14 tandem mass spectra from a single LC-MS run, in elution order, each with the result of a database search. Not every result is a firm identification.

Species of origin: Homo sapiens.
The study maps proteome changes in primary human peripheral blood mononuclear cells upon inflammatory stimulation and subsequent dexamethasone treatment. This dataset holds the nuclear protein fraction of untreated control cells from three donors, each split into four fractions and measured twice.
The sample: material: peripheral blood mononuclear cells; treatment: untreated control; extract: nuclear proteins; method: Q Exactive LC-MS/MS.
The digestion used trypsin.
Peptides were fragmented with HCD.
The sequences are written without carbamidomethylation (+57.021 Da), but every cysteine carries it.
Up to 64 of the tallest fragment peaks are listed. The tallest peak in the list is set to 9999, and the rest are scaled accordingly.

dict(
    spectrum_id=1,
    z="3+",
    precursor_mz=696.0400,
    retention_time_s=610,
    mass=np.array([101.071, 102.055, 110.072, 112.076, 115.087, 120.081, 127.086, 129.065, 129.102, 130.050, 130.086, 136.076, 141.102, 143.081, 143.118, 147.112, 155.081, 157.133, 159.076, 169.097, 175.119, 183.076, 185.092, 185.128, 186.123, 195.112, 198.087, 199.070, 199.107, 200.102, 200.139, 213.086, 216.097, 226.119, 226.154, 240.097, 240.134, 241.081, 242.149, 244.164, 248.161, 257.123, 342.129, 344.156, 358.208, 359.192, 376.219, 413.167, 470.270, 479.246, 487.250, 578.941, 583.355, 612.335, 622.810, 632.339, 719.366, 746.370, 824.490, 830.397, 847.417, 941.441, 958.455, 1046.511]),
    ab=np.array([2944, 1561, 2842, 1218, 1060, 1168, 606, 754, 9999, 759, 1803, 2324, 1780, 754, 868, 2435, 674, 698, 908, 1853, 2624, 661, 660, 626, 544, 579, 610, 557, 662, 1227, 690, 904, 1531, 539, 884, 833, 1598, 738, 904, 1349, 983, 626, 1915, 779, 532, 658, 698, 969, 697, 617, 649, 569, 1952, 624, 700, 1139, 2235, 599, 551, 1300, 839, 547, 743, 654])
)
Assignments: {"147.112": "y1 +K", "248.161": "y2 +T", "376.219": "y3 +Q", "632.339": "y6 +GAQ", "719.366": "y7 +S", "847.417": "y8 +Q", "1046.511": "y10 +AQ", "200.139": "b2 +KA", "470.270": "b5 +AAQ", "583.355": "b6 +L", "824.490": "b8 +LQ", "129.102": "y1-H2O", "130.086": "y1-NH3", "358.208": "y3-H2O", "359.192": "y3-NH3", "487.250": "y4-NH3", "830.397": "y8-NH3", "958.455": "y9-NH3", "479.246": "y9-H2O++", "127.086": "b3-H2O++", "198.087": "internal SGA-H2O", "216.097": "internal SGA", "257.123": "internal GAQ", "344.156": "internal QSQ", "101.071": "Imm-Q"}
Putative peptide: KAAAQLLQSQAQQSGAQQTK selected as M+1 (90%)
Matched intensity: 47% | Cleavages seen: 11 of 19 | Source protein: Septin-11 (SEPTIN11, Q9NVA2) | Species: Homo sapiens

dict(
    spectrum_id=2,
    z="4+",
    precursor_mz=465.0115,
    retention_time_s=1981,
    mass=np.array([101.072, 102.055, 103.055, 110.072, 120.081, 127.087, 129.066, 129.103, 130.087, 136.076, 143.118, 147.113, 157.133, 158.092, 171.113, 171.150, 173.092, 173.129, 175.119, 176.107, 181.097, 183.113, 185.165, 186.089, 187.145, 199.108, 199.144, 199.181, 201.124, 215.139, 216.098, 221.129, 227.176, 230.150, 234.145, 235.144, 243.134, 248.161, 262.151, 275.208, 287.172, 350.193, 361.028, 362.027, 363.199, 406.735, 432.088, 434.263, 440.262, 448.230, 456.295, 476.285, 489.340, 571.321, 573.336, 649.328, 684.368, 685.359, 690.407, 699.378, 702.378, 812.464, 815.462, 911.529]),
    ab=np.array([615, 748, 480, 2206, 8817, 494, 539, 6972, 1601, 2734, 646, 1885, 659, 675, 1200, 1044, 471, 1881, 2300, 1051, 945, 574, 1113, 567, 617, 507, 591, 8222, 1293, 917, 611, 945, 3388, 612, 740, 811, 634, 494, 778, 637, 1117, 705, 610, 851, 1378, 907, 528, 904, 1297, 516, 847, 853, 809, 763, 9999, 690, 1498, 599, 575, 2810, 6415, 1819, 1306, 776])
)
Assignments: {"147.113": "y1 +K", "234.145": "y2 +S", "434.263": "y4 +SL", "571.321": "y5 +H", "699.378": "y7 +GA", "350.193": "y7++", "812.464": "y8 +L", "406.735": "y8++", "911.529": "y9 +V", "649.328": "b6", "129.103": "y1-H2O", "130.087": "y1-NH3", "221.129": "a2", "287.172": "internal TKG", "101.072": "Imm-Q", "110.072": "Imm-H", "120.081": "Imm-F"}
Putative peptide: FTKGQSPTVVLGAHSLSK (90%)
Matched intensity: 34% | Cleavages seen: 8 of 17 | Source protein: Granzyme K (GZMK, P49863) | Species: Homo sapiens

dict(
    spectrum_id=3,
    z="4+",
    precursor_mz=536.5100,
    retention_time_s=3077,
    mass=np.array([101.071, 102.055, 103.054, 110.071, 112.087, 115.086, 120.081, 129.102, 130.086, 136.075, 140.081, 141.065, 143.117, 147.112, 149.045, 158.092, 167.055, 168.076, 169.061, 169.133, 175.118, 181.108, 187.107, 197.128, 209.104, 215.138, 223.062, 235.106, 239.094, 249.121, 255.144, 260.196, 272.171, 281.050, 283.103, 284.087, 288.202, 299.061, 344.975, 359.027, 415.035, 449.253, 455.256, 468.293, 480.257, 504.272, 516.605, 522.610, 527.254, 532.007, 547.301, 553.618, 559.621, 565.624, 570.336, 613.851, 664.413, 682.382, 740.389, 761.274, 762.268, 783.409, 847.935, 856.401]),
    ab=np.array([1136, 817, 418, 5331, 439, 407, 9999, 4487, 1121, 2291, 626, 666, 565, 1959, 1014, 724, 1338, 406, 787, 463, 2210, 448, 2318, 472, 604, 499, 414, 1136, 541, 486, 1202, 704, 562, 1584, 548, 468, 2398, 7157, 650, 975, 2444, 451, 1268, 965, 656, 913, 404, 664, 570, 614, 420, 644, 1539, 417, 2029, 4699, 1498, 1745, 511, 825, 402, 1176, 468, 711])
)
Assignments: {"175.118": "y1 +R", "272.171": "y2 +P", "468.293": "y4 +PV", "664.413": "y6 +PV", "570.336": "y10++", "613.851": "y11++ +S", "682.382": "y12++ +H", "455.256": "y12+++", "783.409": "y14++ +SD", "522.610": "y14+++", "847.935": "y15++ +E", "565.624": "y15+++", "255.144": "y2-NH3", "168.076": "b2-H2O", "169.061": "b2-NH3", "283.103": "b3-H2O", "284.087": "b3-NH3", "761.274": "b7-H2O", "101.071": "a1", "158.092": "a2", "532.007": "p-NH3++++", "169.133": "internal PV-CO", "197.128": "internal PV", "102.055": "Imm-E", "110.071": "Imm-H", "112.087": "Imm-R-NH3", "120.081": "Imm-F", "136.075": "Imm-Y"}
Putative peptide: QGDFESDHSGYVRPVPVPR selected as M+1 (45%); Q(deam)GDFESDHSGYVRPVPVPR (45%)
The extra dalton could be deamidation or an isotope peak.
Source protein: Structural maintenance of chromosomes flexible hinge domain-containing protein 1 (SMCHD1, A6NHR9) | Species: Homo sapiens

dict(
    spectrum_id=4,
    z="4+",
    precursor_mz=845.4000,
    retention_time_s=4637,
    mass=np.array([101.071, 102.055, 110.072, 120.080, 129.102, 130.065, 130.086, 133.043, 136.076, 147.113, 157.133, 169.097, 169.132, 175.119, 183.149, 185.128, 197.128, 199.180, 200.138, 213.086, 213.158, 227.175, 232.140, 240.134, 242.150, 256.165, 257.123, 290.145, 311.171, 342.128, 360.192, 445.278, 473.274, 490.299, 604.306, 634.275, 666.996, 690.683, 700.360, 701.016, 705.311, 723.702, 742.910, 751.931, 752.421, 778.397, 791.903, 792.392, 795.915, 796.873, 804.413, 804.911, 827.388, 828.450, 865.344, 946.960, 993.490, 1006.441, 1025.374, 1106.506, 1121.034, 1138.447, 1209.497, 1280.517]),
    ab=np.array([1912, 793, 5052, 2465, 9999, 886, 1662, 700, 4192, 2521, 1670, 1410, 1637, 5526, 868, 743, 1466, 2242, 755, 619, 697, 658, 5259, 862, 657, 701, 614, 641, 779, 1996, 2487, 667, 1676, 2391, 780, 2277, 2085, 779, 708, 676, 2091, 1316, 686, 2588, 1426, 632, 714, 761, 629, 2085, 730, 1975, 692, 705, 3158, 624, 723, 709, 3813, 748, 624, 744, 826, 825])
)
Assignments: {"175.119": "y1 +R", "290.145": "y2 +D", "634.275": "y5 +TNE", "705.311": "y6 +A", "865.344": "y7 +C", "1025.374": "y8 +C", "1138.447": "y9 +L", "1209.497": "y10 +A", "1280.517": "y11 +A", "227.175": "b2 +IL", "993.490": "b8", "700.360": "b19+++", "199.180": "a2", "242.150": "internal VAA", "256.165": "internal AAL", "102.055": "Imm-E", "110.072": "Imm-H", "120.080": "Imm-F", "133.043": "Imm-C(cam)"}
Putative peptide: ILQ(deam)HFHSESKPICAVGHGVAALCCATNEDR (70%); ILQHFHSESKPICAVGHGVAALCCATNEDR selected as M+1 (15%)
The extra dalton could be deamidation or an isotope peak.
Source protein: Glutamine amidotransferase-like class 1 domain-containing protein 1 (GATD1, Q8NB37) | Species: Homo sapiens

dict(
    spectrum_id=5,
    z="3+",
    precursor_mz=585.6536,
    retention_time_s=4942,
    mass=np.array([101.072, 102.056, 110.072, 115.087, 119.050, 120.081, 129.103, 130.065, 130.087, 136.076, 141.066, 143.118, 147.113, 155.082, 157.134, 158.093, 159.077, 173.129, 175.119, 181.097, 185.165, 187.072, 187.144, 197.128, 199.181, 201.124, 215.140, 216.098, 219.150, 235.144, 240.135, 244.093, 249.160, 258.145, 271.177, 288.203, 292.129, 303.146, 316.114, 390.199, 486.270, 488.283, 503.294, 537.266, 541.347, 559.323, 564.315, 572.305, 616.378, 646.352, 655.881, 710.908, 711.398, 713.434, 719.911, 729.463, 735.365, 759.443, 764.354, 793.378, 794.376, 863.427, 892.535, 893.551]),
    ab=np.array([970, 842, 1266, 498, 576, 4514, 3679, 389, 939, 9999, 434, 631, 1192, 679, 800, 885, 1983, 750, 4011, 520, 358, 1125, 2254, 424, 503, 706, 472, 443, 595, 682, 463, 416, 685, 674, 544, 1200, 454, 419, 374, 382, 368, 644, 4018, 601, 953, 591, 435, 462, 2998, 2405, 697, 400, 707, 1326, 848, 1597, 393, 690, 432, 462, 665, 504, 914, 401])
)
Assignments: {"175.119": "y1 +R", "288.203": "y2 +L", "503.294": "y5 +GTG", "616.378": "y6 +L", "729.463": "y7 +L", "292.129": "b2 +YQ", "764.354": "b6", "863.427": "b7 +V", "158.093": "y1-NH3", "271.177": "y2-NH3", "486.270": "y5-NH3", "216.098": "internal GTG", "101.072": "Imm-Q", "102.056": "Imm-E", "136.076": "Imm-Y"}
Putative peptide: YQKESQVYLLGTGLR (99%)
Matched intensity: 41% | Cleavages seen: 8 of 14 | Source protein: Lymphocyte cytosolic protein 2 (LCP2, Q13094) | Species: Homo sapiens

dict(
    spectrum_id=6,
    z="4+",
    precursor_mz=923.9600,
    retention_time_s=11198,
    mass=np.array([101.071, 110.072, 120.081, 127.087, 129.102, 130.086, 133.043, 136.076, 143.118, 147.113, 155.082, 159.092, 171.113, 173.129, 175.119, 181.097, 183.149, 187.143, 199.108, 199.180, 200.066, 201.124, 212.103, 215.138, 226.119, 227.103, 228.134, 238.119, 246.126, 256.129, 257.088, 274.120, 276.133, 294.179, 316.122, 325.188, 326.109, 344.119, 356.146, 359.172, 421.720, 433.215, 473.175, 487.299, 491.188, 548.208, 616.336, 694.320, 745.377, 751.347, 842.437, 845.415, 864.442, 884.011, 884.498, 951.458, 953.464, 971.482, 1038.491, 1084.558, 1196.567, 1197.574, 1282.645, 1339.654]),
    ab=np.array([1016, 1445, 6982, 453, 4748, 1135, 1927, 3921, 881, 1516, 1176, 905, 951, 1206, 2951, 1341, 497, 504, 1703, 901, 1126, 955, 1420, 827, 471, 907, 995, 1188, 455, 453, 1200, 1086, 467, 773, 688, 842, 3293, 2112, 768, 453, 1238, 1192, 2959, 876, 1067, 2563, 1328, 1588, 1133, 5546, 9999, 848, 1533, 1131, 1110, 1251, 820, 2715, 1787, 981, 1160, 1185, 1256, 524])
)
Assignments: {"175.119": "y1 +R", "487.299": "y4 +VVN", "616.336": "y5 +E", "745.377": "y6 +E", "842.437": "y7 +P", "421.720": "y7++", "971.482": "y8 +E", "1084.558": "y9 +L", "1282.645": "y11 +PT", "864.442": "y16++", "1197.574": "y32+++", "953.464": "y8-H2O", "1196.567": "b22-H2O++", "238.119": "internal GPT-H2O", "256.129": "internal GPT", "356.146": "internal EPE", "359.172": "internal PNF", "120.081": "Imm-F", "133.043": "Imm-C(cam)"}
Putative peptide: TTCLCPNFVNTGFIKNPSTSLGPTLEPEEVVNR selected as M+1 (85%); another sequence or form (15%)
Matched intensity: 38% | Cleavages seen: 10 of 32 | Source protein: Estradiol 17-beta-dehydrogenase 11 (HSD17B11, Q8NBQ5) | Species: Homo sapiens

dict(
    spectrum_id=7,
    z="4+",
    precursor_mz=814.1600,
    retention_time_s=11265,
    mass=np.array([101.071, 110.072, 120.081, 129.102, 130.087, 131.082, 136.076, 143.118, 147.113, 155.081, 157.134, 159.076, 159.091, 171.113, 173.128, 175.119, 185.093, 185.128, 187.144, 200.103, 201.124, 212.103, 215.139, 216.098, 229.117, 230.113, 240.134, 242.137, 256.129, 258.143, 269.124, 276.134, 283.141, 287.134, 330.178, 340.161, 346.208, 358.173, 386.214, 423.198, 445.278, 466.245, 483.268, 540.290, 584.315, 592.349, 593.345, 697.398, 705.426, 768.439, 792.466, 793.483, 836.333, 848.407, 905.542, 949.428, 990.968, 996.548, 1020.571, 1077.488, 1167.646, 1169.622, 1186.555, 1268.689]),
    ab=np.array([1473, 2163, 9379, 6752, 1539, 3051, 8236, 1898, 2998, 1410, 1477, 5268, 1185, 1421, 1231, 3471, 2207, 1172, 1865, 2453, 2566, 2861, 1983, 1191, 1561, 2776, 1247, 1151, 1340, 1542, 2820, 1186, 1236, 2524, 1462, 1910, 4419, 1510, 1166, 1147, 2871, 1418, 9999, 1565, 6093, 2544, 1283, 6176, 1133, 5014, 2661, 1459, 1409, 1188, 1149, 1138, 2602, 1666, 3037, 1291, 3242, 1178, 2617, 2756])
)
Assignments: {"175.119": "y1 +R", "386.214": "y3 +PN", "483.268": "y4 +P", "242.137": "y4++", "584.315": "y5 +T", "697.398": "y6 +I", "768.439": "y7 +A", "996.548": "y9 +DI", "949.428": "b9", "1077.488": "b10 +Q", "848.407": "b15++", "990.968": "b18++ +IGD", "1186.555": "b21++ +YLD", "466.245": "y4-NH3", "101.071": "Imm-Q", "120.081": "Imm-F", "136.076": "Imm-Y"}
Putative peptide: KGTDDSMTLQSQKFQIGDYLDIAITPPNR selected as M+1 (90%)
Matched intensity: 39% | Cleavages seen: 12 of 28 | Source protein: Histone deacetylase complex subunit SAP18 (SAP18, O00422) | Species: Homo sapiens

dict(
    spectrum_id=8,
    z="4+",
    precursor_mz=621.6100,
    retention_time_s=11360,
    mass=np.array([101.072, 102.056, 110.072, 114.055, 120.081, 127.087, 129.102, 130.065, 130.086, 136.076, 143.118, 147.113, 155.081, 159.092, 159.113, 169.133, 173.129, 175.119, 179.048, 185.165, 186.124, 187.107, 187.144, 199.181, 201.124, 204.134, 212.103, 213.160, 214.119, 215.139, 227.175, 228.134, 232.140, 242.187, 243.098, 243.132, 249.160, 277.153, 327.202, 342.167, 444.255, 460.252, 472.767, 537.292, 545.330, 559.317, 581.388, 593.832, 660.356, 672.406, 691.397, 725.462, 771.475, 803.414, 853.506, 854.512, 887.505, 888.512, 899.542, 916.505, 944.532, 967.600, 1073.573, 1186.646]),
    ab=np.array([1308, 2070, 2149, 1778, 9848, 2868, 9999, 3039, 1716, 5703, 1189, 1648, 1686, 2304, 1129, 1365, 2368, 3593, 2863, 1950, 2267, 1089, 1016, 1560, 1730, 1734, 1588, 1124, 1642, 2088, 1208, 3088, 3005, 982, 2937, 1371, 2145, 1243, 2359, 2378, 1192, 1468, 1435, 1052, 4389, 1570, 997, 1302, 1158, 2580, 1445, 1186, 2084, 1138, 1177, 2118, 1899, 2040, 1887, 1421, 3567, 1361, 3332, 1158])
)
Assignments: {"147.113": "y1 +K", "691.397": "y6", "887.505": "y8 +PV", "444.255": "y8++", "944.532": "y9 +G", "472.767": "y9++", "1073.573": "y10 +E", "537.292": "y10++", "1186.646": "y11 +I", "593.832": "y11++", "242.187": "b2 +LK", "129.102": "y1-H2O", "130.086": "y1-NH3", "327.202": "b7-H2O++", "853.506": "b9-H2O", "854.512": "b9-NH3", "888.512": "b18-NH3++", "102.056": "Imm-E", "120.081": "Imm-F"}
Putative peptide: LKASAISVTVLN(deam)VIEGPVFRPGSK (85%); another sequence or form (15%)
Matched intensity: 36% | Cleavages seen: 7 of 23 | Source protein: Desmoglein-1 (DSG1, Q02413) | Species: Homo sapiens

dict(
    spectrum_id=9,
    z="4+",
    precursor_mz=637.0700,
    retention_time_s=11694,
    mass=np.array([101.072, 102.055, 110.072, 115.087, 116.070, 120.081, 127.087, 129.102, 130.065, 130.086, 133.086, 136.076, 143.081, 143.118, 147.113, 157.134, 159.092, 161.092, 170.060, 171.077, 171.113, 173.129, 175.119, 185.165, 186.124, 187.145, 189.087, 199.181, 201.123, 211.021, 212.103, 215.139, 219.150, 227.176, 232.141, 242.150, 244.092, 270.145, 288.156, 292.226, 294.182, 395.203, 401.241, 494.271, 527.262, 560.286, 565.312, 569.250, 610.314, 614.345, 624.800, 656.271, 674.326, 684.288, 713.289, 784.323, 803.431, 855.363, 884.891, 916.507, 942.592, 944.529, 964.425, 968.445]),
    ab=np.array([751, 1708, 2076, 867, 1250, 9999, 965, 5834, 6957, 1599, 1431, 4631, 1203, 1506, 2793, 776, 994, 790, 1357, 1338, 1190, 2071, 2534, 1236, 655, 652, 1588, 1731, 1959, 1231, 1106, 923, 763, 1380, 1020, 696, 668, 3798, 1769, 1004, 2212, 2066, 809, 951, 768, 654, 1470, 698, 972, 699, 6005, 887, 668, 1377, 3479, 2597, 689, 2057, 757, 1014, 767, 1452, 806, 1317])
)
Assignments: {"147.113": "y1 +K", "294.182": "y2 +F", "656.271": "y5 +SCD", "713.289": "y6 +G", "784.323": "y7 +A", "855.363": "y8 +A", "968.445": "y9 +L", "189.087": "b2 +ST", "288.156": "b3 +V", "401.241": "b4 +L", "916.507": "b17++", "129.102": "y1-H2O", "130.086": "y1-NH3", "171.077": "b2-H2O", "270.145": "b3-H2O", "674.326": "b12-NH3++", "161.092": "a2", "110.072": "Imm-H", "120.081": "Imm-F", "159.092": "Imm-W"}
Putative peptide: STVLSLDWHPNNVLLAAGSCDFK selected as M+1 (85%); another sequence or form (15%)
Matched intensity: 43% | Cleavages seen: 10 of 22

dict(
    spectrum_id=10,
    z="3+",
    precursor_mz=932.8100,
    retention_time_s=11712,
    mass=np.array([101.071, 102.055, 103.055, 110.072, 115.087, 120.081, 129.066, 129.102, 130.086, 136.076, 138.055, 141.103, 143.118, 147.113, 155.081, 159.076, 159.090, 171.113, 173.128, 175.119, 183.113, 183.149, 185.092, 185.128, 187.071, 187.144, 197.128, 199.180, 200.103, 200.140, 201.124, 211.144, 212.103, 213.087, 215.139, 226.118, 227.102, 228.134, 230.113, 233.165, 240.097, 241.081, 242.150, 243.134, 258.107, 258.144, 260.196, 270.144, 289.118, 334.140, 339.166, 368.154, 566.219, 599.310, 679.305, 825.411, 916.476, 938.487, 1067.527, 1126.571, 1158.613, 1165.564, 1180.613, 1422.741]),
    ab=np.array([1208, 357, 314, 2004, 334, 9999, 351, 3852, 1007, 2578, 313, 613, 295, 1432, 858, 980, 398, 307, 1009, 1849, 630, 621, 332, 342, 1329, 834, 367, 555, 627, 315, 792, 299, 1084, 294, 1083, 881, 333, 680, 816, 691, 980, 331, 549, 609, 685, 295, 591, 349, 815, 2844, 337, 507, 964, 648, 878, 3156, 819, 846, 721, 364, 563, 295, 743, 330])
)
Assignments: {"147.113": "y1 +K", "260.196": "y2 +I", "599.310": "y5 +HSD", "825.411": "y7 +PE", "938.487": "y8 +I", "1067.527": "y9 +E", "1180.613": "y10 +L", "1422.741": "y12 +EL", "187.071": "b2 +DA", "334.140": "b3 +F", "129.102": "y1-H2O", "130.086": "y1-NH3", "159.076": "a2", "183.149": "internal IP-CO", "187.144": "internal IT-CO", "197.128": "internal IT-H2O", "200.103": "internal QA", "211.144": "internal IP", "212.103": "internal TQ-H2O", "215.139": "internal IT", "227.102": "internal PE", "230.113": "internal TQ", "240.097": "internal QE-H2O", "242.150": "internal QI", "243.134": "internal IE", "258.107": "internal QE", "566.219": "internal PEHSD", "679.305": "internal PEHSDI", "101.071": "Imm-Q", "102.055": "Imm-E", "110.072": "Imm-H", "120.081": "Imm-F"}
Putative peptide: DAFITQAQEQQIELLEIPEHSDIK selected as M+1 (90%)
Matched intensity: 69% | Cleavages seen: 10 of 23 | Source protein: CWF19-like protein 1 (CWF19L1, Q69YN2) | Species: Homo sapiens

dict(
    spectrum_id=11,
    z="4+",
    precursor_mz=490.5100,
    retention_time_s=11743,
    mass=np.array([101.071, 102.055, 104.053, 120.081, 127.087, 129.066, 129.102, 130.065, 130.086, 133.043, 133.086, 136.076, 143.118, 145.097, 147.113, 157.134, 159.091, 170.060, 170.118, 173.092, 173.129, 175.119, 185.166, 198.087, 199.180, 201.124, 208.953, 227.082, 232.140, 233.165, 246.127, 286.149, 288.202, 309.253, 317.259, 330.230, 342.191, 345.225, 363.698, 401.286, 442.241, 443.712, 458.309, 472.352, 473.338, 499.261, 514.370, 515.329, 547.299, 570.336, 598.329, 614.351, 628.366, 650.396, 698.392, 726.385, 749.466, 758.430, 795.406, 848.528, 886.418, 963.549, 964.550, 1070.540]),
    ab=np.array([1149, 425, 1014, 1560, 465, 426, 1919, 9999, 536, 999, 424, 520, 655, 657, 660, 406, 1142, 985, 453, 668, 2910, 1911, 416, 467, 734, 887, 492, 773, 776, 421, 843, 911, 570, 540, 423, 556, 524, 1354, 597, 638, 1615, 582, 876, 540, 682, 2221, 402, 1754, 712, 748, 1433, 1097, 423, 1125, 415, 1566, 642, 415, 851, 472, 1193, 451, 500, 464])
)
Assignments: {"175.119": "y1 +R", "232.140": "y2 +G", "345.225": "y3 +L", "458.309": "y4 +L", "515.329": "y5 +G", "758.430": "y7 +GW", "442.241": "b4", "499.261": "b5 +G", "598.329": "b6 +V", "726.385": "b7 +Q", "363.698": "b7++", "886.418": "b8 +C", "443.712": "b8++", "1070.540": "b10 +LA", "127.087": "b2-NH3++", "570.336": "a6", "698.392": "a7", "101.071": "Imm-Q", "104.053": "Imm-M", "133.043": "Imm-C(cam)", "159.091": "Imm-W"}
Putative peptide: RLGN(deam)GVQCLAMGWGLLGR (90%)
Matched intensity: 36% | Cleavages seen: 12 of 17 | Source protein: Neutrophil elastase (ELANE, P08246) | Species: Homo sapiens

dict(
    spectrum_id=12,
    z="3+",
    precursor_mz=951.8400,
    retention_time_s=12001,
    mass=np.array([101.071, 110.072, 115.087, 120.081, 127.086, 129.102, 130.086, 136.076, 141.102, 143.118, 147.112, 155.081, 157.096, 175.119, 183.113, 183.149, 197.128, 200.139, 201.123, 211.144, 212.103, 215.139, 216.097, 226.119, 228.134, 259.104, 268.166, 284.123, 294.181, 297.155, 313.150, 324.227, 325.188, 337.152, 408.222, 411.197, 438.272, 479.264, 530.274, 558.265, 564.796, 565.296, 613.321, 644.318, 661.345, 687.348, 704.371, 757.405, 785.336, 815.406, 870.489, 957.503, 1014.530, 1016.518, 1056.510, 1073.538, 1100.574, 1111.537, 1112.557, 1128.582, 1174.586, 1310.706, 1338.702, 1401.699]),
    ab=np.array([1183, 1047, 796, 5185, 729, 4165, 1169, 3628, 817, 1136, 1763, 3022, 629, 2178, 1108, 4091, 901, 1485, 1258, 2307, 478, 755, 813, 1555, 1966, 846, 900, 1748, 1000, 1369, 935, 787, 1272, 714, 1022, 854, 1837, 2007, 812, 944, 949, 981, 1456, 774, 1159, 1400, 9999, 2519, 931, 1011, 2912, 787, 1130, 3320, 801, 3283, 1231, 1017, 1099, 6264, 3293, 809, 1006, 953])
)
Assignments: {"147.112": "y1 +K", "294.181": "y2 +F", "408.222": "y3 +N", "479.264": "y4 +A", "704.371": "y6 +PQ", "1016.518": "y9 +PSQ", "1073.538": "y10 +G", "1174.586": "y11 +T", "1401.699": "y13 +NL", "201.123": "b3++ +IRM", "530.274": "b4 +E", "644.318": "b5 +N", "757.405": "b6 +I", "870.489": "b7 +L", "1014.530": "b9 +SG", "1128.582": "b10 +N", "564.796": "b10++", "613.321": "b11++ +P", "1338.702": "b12 +L", "129.102": "y1-H2O", "130.086": "y1-NH3", "687.348": "y6-NH3", "815.406": "y7-NH3", "1056.510": "y10-NH3", "127.086": "b2-NH3++", "661.345": "b12-NH3++", "155.081": "internal GP", "183.149": "internal PL-CO", "197.128": "internal LT-H2O", "200.139": "internal NI-CO", "211.144": "internal PL", "212.103": "internal NP", "215.139": "internal LT", "216.097": "internal SQ", "226.119": "internal QP", "228.134": "internal NI", "259.104": "internal SGN", "297.155": "internal PQA", "313.150": "internal PSQ", "324.227": "internal PLL", "325.188": "internal NPL", "411.197": "internal PQAN", "438.272": "internal NPLL", "558.265": "internal PQANF", "101.071": "Imm-Q", "120.081": "Imm-F", "565.296": "b10++ M+1"}
Putative peptide: IRMENILSGNPLLNLTGPSQPQANFK selected as M+1 (80%); IRMENILSGNPLLN(deam)LTGPSQPQANFK (5%)
Source protein: Spliceosome-associated protein CWC15 homolog (CWC15, Q9P013) | Species: Homo sapiens

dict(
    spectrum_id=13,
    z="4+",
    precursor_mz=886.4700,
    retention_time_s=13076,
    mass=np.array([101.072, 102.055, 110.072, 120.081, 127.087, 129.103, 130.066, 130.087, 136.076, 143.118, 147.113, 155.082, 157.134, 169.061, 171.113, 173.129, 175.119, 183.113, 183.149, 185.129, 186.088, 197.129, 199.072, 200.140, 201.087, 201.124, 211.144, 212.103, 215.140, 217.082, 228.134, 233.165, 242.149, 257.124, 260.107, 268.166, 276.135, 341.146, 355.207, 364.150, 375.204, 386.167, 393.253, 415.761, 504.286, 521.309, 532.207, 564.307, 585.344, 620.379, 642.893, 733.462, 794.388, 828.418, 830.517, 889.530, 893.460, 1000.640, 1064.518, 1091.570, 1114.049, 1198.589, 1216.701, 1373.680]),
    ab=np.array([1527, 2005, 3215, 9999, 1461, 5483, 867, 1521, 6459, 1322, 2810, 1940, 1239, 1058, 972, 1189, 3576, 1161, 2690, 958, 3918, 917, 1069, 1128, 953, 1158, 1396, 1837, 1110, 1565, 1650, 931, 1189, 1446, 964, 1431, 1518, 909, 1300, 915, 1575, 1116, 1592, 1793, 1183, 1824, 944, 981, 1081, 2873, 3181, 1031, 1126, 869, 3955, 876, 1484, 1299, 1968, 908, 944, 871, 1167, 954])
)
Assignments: {"147.113": "y1 +K", "393.253": "y3 +FV", "197.129": "y3++", "521.309": "y4 +Q", "620.379": "y5 +V", "733.462": "y6 +I", "830.517": "y7 +P", "415.761": "y7++", "1216.701": "y11", "186.088": "b2 +AN", "257.124": "b3 +A", "386.167": "b4 +E", "1064.518": "b20++", "1114.049": "b21++ +V", "129.103": "y1-H2O", "130.087": "y1-NH3", "504.286": "y4-NH3", "169.061": "b2-NH3", "532.207": "b5-NH3", "1198.589": "b23-NH3++", "127.087": "internal GP-CO", "143.118": "internal LG-CO", "155.082": "internal GP", "171.113": "internal LG", "183.149": "internal PI-CO", "199.072": "internal SE-H2O", "200.140": "internal QV-CO", "201.087": "internal AE", "211.144": "internal PI", "217.082": "internal SE", "228.134": "internal QV", "268.166": "internal LGP", "276.135": "internal QF", "364.150": "internal AEY", "375.204": "internal VQF", "585.344": "internal PIVQF", "101.072": "Imm-Q", "102.055": "Imm-E", "110.072": "Imm-H", "120.081": "Imm-F", "136.076": "Imm-Y"}
Putative peptide: ANAEYMSPSGKVPFIHVGNQVVSELGPIVQFVK selected as M+1 (90%)
Matched intensity: 74% | Cleavages seen: 12 of 32 | Source protein: Metaxin-2 (MTX2, O75431) | Species: Homo sapiens

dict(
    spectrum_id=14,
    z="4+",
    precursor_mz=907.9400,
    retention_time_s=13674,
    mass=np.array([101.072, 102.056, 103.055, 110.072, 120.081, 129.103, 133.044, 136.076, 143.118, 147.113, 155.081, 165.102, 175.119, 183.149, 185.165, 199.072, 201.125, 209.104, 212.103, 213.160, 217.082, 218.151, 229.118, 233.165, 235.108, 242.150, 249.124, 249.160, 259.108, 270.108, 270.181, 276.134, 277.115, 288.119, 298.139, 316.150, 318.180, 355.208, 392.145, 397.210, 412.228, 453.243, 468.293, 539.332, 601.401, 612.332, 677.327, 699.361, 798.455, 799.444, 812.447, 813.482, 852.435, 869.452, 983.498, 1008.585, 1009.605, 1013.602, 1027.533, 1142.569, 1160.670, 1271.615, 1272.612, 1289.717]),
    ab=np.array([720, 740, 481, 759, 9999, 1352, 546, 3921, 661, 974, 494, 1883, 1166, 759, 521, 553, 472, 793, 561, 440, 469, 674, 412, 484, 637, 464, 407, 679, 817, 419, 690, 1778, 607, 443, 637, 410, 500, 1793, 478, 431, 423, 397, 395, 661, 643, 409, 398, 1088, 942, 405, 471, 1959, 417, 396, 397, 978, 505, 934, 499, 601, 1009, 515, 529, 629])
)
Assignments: {"147.113": "y1 +K", "218.151": "y2 +A", "355.208": "y3 +H", "468.293": "y4 +I", "539.332": "y5 +A", "699.361": "y6 +C", "812.447": "y7 +L", "1027.533": "y9 +TN", "1142.569": "y10 +D", "1271.615": "y11 +E", "129.103": "y1-H2O", "201.125": "y2-NH3", "185.165": "internal LV-CO", "199.072": "internal DT-H2O", "209.104": "internal HA", "213.160": "internal LV", "217.082": "internal DT", "235.108": "internal AY", "242.150": "internal LQ", "270.181": "internal LVG", "318.180": "internal GLF", "392.145": "internal FED", "101.072": "Imm-Q", "102.056": "Imm-E", "110.072": "Imm-H", "120.081": "Imm-F", "133.044": "Imm-C(cam)", "136.076": "Imm-Y", "1272.612": "y11 M+1"}
Putative peptide: (ac)-FQSSAVMALQEACEAYLVGLFEDTNLCAIHAK (90%)
Matched intensity: 57% | Cleavages seen: 10 of 31 | Source protein: Histone H3.1 (H3C1, P68431) | Species: Homo sapiens